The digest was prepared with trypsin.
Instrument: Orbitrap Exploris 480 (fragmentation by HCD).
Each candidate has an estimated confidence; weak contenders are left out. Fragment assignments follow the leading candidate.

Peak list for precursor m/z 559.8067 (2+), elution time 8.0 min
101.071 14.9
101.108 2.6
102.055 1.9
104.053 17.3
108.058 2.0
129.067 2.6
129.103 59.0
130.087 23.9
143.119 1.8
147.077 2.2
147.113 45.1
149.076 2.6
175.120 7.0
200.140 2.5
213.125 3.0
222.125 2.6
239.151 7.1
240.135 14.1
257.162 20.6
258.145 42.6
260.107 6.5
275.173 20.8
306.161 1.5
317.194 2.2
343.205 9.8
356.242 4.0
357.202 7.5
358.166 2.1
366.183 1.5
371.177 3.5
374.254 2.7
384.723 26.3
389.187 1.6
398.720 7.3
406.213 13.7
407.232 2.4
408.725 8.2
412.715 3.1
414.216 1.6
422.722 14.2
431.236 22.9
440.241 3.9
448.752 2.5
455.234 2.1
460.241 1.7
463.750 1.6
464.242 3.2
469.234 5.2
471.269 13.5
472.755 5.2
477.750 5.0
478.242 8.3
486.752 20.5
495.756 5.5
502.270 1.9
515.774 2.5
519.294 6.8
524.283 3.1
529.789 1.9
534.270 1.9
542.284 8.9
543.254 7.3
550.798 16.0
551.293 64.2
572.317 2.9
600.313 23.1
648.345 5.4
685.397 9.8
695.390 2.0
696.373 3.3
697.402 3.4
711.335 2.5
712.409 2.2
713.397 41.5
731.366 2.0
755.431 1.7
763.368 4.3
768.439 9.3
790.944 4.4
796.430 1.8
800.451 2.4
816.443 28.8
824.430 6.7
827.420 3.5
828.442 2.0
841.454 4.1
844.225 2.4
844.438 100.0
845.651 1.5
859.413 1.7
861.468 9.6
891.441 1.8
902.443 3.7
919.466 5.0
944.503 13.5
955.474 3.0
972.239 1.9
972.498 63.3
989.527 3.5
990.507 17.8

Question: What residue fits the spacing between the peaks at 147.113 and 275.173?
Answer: Gap: 128.060 | Match: glutamine (Q) | Residue mass: 128.059

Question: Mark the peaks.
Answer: 147.113 [y1 +K]; 275.173 [y2 +Q]; 406.213 [y3 +M]; 519.294 [y4 +L]; 648.345 [y5 +E]; 763.368 [y6 +D]; 919.466 [y7 +R]; 460.241 [y7^2+]; 524.283 [y8^2+ +K]; 200.140 [b2 +AK]; 356.242 [b3 +R]; 471.269 [b4 +D]; 600.313 [b5 +E]; 713.397 [b6 +L]; 357.202 [b6^2+]; 844.438 [b7 +M]; 422.722 [b7^2+]; 972.498 [b8 +Q]; 486.752 [b8^2+]; 129.103 [y1-H2O]; 130.087 [y1-NH3]; 257.162 [y2-H2O]; 258.145 [y2-NH3]; 389.187 [y3-NH3]; 502.270 [y4-NH3]; 902.443 [y7-NH3]; 515.774 [y8-NH3^2+]; 695.390 [b6-H2O]; 696.373 [b6-NH3]; 955.474 [b8-NH3]; 477.750 [b8-H2O^2+]; 478.242 [b8-NH3^2+]; 572.317 [a5]; 685.397 [a6]; 816.443 [a7]; 944.503 [a8]; 550.798 [p-H2O^2+]; 551.293 [p-NH3^2+]; 260.107 [int(MQ)]; 101.071 [immonium Q]; 101.108 [immonium K]; 102.055 [immonium E]; 104.053 [immonium M]

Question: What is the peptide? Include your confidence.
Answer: AKRDELMQK
Probability correct: 0.99